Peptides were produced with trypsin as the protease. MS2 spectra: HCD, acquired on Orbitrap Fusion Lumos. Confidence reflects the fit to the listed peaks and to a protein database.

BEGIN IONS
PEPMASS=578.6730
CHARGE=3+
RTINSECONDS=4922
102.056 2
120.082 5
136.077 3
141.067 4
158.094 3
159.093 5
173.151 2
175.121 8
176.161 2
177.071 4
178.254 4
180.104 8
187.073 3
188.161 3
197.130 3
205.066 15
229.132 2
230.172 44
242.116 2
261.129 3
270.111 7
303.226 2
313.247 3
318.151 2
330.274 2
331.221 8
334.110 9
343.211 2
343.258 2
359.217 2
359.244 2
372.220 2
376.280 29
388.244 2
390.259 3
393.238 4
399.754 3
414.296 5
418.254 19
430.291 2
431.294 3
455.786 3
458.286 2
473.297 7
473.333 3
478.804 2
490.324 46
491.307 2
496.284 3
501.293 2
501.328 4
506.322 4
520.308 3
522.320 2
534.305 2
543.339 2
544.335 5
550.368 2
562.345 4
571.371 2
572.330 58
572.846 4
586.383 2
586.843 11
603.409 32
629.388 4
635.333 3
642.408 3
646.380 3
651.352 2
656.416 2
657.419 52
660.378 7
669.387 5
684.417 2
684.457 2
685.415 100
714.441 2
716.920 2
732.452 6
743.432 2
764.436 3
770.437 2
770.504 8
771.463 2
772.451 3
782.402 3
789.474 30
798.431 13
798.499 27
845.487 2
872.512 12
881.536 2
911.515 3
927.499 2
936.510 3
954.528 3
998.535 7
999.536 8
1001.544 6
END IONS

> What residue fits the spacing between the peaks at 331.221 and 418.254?
The gap is 87.033, which matches serine (S), residue mass 87.032.

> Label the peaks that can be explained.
{"y1": 376.28, "y2": 490.32, "y3": 603.41, "y4": 732.45, "y5": 789.47, "y6": 936.51, "b1": 331.22, "b2": 418.25, "b4": 572.33, "b5": 685.42, "b6": 798.50, "y2-17": 473.30, "y3-17": 586.38, "y4-18": 714.44, "y5-18": 771.46, "y5-17": 772.45, "y6-64": 872.51, "b7-64": 881.54, "a1": 303.23, "a2": 390.26, "a4": 544.34, "a5": 657.42, "a6": 770.50, "internal M(ox)G-28": 177.07, "internal GE": 187.07, "internal M(ox)G": 205.07, "internal SPG": 242.12, "internal IM(ox)": 261.13, "internal IM(ox)G": 318.15, "internal M(ox)GE": 334.11, "Imm-E": 102.06, "whole tag": 230.17}

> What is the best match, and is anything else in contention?
(tmt)-TSPGLIM(ox)GELNK(tmt), 99%
Likely co-fragmented peptide: (tmt)-YLYEIAR, charge 2, m/z 578.84; its peaks: y1 175.12, y3 359.24, b2 506.32, y5 651.35, b3 669.39, y6 764.44, b4 798.43, b5 911.52